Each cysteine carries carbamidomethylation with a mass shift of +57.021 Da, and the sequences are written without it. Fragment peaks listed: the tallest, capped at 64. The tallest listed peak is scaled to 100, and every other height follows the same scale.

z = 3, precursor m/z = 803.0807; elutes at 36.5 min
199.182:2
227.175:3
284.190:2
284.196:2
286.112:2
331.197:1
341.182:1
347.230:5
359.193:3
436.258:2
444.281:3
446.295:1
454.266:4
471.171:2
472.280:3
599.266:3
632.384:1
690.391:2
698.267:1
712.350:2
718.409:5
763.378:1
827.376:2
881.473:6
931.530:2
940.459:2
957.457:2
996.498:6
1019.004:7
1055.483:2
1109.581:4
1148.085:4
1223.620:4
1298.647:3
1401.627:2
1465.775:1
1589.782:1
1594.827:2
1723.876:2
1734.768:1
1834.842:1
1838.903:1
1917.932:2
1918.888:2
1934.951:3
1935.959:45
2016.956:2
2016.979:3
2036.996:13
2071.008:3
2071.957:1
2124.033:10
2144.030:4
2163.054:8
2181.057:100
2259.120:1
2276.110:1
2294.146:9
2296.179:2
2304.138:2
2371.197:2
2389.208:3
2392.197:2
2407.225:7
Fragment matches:
347.230,y3 +TVK
446.295,y4 +V
718.409,y7 +SNA
881.473,y8 +Y
996.498,y9 +D
1109.581,y10 +L
1465.775,y13 +KLD
1594.827,y14 +E
1723.876,y15 +E
1838.903,y16 +D
1935.959,y17 +P
2036.996,y18 +T
1019.004,y18²⁺
2124.033,y19 +S
2181.057,y20 +G
2294.146,y21 +I
227.175,b2 +LI
284.196,b3 +G
472.280,b5 +ST
1298.647,b12
1917.932,y17-H2O
2163.054,y20-H2O
2276.110,y21-H2O
454.266,b5-H2O
2144.030,b20-H2O
199.182,a2
444.281,a5
2407.225,precursor
359.193,int. IGST
471.171,int. PDEE
599.266,int. PDEEK
712.350,int. PDEEKL
Match: LIGSTPDEEKLDLDYSNAVTVK
Estimated probability: 0.99
Mods: none; Formula: C105H171N25O39; Calculated monoisotopic mass: 2406.2166 Da; Share of listed intensity explained: 81%; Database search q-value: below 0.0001; Source protein: DEAD-box ATP-dependent RNA helicase RhpA (rhlB, A0A0H3C8I9); Residues: 364-385; Observed mass: 2406.220 Da; Residues whose order the peaks leave open: K10-D12, S16-A18, T20-K22

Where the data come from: Sample: Caulobacter vibrioides NA1000. Sample details: strain: NA1000; material: whole cells. Proteolysis: trypsin. Note that the instrument was timsTOF Pro.